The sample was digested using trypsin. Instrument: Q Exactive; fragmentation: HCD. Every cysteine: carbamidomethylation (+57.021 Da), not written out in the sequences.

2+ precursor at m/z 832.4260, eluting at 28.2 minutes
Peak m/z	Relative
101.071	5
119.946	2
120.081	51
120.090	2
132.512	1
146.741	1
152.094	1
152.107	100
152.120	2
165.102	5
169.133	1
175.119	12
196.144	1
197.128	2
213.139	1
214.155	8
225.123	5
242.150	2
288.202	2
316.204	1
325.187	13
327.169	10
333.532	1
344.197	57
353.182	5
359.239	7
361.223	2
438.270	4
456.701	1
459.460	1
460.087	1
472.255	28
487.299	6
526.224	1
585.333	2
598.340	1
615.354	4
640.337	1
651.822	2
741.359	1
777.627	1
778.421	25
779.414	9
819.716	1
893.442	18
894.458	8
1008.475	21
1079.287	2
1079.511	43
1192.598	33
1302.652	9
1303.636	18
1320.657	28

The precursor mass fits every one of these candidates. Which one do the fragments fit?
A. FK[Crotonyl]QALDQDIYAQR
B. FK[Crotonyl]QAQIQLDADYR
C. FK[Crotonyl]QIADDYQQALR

C

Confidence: good, 90%
Ions assigned: 101.071 is immonium Q; 120.081 is immonium F; 175.119 is y1; 214.155 is int QI-28; 242.150 is int QI; 288.202 is y2; 316.204 is a2; 325.187 is int K[Crotonyl]Q; 327.169 is b2-17; 344.197 is b2; 359.239 is y3; 438.270 is int K[Crotonyl]QI; 472.255 is b3; 487.299 is y4; 585.333 is b4; 615.354 is y5; 651.822 is y11-18^2; 778.421 is y6; 893.442 is y7; 1008.475 is y8; 1079.511 is y9; 1192.598 is y10; 1302.652 is y11-18; 1303.636 is y11-17; 1320.657 is y11